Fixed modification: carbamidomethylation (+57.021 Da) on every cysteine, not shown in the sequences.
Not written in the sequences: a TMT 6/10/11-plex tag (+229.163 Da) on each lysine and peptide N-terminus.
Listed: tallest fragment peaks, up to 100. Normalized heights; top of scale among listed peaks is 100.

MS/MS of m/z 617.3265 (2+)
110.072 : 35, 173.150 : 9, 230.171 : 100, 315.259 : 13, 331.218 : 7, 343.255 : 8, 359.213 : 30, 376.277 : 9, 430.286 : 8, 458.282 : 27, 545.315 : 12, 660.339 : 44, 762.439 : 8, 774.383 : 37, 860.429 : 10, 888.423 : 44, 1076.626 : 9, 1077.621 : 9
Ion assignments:
m/z 230.171: tag ion
m/z 331.218: a(1)
m/z 359.213: b(1)
m/z 430.286: a(2)
m/z 458.282: b(2)
m/z 545.315: b(3)
m/z 660.339: b(4)
m/z 774.383: b(5)
m/z 860.429: a(6)
m/z 888.423: b(6)
Proposed sequence: EVSDNNLTL
P(correct): 0.99
Lower-ranked matches: nothing close
Mods: only the fixed ones
Formula: C49[13C]4H89N12[15N]O20
Calculated mass: 1232.6451 Da
Mass error: -5.4 ppm
Share of listed intensity explained: 76%
Cleavages seen: 6 of 8
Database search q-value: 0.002
From protein: Fatty acid-binding protein 3, muscle and heart (fabp3, Q8UVG7)
Residues: 108-116
Organism: Danio rerio
Neutral mass: 1232.638 Da

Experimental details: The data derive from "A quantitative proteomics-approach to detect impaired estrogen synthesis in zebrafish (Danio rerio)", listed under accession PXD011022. The sample was sourced from Danio rerio. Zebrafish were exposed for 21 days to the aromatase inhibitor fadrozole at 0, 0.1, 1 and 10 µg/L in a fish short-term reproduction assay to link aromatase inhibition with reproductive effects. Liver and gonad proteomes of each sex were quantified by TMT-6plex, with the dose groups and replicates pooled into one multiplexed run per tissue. Experimental condition: material: liver; time: 21 days exposure. The proteins had been digested by trypsin. Spectra from Q Exactive.